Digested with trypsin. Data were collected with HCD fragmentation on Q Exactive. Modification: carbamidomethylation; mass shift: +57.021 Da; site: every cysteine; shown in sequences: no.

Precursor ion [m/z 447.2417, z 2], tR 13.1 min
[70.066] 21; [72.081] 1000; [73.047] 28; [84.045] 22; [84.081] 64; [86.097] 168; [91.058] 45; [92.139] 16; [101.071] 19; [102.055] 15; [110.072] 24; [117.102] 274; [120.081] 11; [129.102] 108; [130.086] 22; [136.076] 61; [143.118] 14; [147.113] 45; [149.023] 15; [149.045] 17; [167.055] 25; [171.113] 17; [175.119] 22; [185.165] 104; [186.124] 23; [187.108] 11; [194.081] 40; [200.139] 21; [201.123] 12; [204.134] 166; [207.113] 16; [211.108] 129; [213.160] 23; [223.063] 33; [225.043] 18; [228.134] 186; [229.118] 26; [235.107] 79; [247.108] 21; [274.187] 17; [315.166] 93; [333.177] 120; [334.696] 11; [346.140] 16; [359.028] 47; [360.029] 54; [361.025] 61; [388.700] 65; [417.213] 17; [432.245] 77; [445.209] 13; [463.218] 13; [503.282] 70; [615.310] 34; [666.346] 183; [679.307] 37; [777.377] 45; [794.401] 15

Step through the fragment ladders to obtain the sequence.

Precursor m/z 447.2417 at 2+ works out to 892.469 Da neutral mass.

y series, C-terminal residue first, counted from water plus a proton (19.018):
y1 147.113: +128.095 = K
y2 204.134: +57.021 = G
y3 333.177: +129.043 = E
y4 432.245: +99.068 = V
y5 503.282: +71.037 = A
y6 666.346: +163.064 = Y
y7 794.401: +128.055 = Q
Going from the last y ion to the whole peptide (MH+): 99.08 = V

We match the spectrum to VQYAVEGK, calculated mass 892.465 Da.

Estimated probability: 0.99
Ions assigned: 147.113 -> y(1), 204.134 -> y(2), 333.177 -> y(3), 432.245 -> y(4), 503.282 -> y(5), 666.346 -> y(6), 794.401 -> y(7), 228.134 -> b(2), 129.102 -> y(1)-H2O, 130.086 -> y(1)-NH3, 186.124 -> y(2)-H2O, 187.108 -> y(2)-NH3, 315.166 -> y(3)-H2O, 777.377 -> y(7)-NH3, 388.700 -> y(7)-H2O^2, 211.108 -> b(2)-NH3, 445.209 -> b(4)-NH3, 200.139 -> a(2), 143.118 -> internal AV-CO, 171.113 -> internal AV, 201.123 -> internal VE-CO, 207.113 -> internal YA-CO, 229.118 -> internal VE, 235.107 -> internal YA, 463.218 -> internal YAVE, 72.081 -> V immonium, 84.045 -> E-H2O immonium, 84.081 -> K-NH3 immonium, 101.071 -> Q immonium, 102.055 -> E immonium, 136.076 -> Y immonium